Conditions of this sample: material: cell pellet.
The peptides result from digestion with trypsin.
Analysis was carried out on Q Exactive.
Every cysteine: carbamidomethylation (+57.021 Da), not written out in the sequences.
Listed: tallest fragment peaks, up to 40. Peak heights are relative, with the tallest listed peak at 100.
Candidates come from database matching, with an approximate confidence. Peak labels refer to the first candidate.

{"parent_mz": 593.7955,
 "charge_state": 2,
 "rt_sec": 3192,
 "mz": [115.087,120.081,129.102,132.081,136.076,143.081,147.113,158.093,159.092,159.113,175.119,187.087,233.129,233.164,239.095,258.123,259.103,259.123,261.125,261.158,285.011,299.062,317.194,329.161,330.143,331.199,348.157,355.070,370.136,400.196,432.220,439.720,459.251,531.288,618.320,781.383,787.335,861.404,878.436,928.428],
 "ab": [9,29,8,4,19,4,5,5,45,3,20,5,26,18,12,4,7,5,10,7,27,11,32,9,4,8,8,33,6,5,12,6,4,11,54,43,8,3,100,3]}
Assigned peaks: y1 +K at 147.113 | b2 +IF at 261.158 | y1-H2O at 129.102 | a2 at 233.164 | immonium F at 120.081 | immonium Y at 136.076
ID: IFLQDMEYK - 0.90
Mods: none
Theoretical neutral mass: 1185.5740 Da
Mass error: +2.1 ppm
Explained intensity: 13%
Source protein: Flagellar basal-body rod protein FlgF (flgF, A0A0B7GY87)
Precursor neutral mass: 1185.576 Da
Looks chimeric with: AAWAESNGLPYSVDAAR, charge 3, m/z 593.29; its peaks: b2 at 143.081 | y1 at 175.119 | y3 at 317.194 | b3 at 329.161 | b4 at 400.196 | y4 at 432.220 | y5 at 531.288 | y6 at 618.320 | y7 at 781.383 | b8 at 787.335 | y8 at 878.436